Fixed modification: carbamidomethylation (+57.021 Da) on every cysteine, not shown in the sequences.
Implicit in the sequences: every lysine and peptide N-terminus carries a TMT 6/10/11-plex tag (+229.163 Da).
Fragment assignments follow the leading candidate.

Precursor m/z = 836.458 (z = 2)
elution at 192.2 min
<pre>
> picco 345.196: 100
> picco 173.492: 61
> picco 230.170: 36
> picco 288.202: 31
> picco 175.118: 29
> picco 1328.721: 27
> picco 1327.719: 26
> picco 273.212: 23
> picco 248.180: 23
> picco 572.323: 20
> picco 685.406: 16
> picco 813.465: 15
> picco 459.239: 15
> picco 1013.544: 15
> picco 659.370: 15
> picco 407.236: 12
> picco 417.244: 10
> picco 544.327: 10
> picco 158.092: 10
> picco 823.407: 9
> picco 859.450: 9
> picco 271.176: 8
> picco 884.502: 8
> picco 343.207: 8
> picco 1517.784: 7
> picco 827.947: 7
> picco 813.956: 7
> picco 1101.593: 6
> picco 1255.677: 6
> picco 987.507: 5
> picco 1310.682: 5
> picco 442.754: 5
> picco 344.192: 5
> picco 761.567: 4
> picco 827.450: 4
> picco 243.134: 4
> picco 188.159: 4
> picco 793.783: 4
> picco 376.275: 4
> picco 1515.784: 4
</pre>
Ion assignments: y1 +R 175.12 | y2 +L 288.20 | y3 +E 417.24 | y5 +LE 659.37 | y7 +AE 859.45 | y8 +Q 987.51 | y11 +NLL 1327.72 | b1 +N[Deamidated] 345.20 | b2 +N 459.24 | b3 +L 572.32 | b4 +L 685.41 | b5 +Q 813.47 | b6 +A 884.50 | b7 +E 1013.54 | b9 +LE 1255.68 | y1-NH3 158.09 | y2-NH3 271.18 | y11-NH3 1310.68 | a3 544.33 | p-H2O²⁺ 827.45 | p-NH3²⁺ 827.95 | int. EL 243.13 | whole tag 230.17 | y11 M+1 1328.72
Sequence: N[Deamidated]NLLQAELEELR [very strong, 99%]
PTMs: deamidation on N1 | Chemical formula: C69[13C]4H123N18[15N]O25 | Monoisotopic mass: 1670.9042 Da | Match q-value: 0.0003 | Stretches of unproven order: L8-E9

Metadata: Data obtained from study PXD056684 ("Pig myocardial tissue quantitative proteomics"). Species of origin: Sus scrofa domesticus. The sample: strain: Large White; material: myocardial tissue. Protein cleavage by trypsin. Spectra were recorded on Orbitrap Fusion using HCD fragmentation.